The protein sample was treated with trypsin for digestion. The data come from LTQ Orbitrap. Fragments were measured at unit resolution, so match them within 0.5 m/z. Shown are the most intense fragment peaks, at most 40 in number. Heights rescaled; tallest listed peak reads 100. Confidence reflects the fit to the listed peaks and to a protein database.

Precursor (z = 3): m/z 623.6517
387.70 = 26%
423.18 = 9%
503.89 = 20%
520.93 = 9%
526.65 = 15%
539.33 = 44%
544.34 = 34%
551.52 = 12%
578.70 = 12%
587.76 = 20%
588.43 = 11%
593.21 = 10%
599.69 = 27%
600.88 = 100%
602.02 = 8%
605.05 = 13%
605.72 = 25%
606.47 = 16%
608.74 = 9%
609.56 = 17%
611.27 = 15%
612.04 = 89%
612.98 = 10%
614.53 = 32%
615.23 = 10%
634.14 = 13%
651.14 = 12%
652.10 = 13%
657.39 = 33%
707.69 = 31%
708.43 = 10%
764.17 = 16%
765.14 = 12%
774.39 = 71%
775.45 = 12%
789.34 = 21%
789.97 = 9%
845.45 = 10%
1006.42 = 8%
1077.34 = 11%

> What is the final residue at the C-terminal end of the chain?
Residue: arginine (R).

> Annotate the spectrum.
774.39 [y6], 387.70 [y6^2], 845.45 [y7 +A], 423.18 [y7^2], 600.88 [y10^2 +LNQ], 657.39 [y11^2 +L], 707.69 [y12^2 +T], 789.34 [y13^2 +Y], 1006.42 [b8-H2O], 503.89 [b8-H2O^2], 587.76 [b10-H2O^2], 539.33 [b9-H2O^2 or b4-NH3], 544.34 [y9^2 or y4-H2O], 775.45 [y6 isotope]

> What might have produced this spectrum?
QYYTLLNQAPDMLHR[Label:13C(6)]
Chance of being right: 99%

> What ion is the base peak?
The ion observed at m/z 600.88 is y10^2. It represents the last 10 residues (LNQAPDMLHR), charge 2+.

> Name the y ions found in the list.
y6, y7, y10, y11, y12 and y13.

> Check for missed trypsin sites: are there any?
No missed cleavages.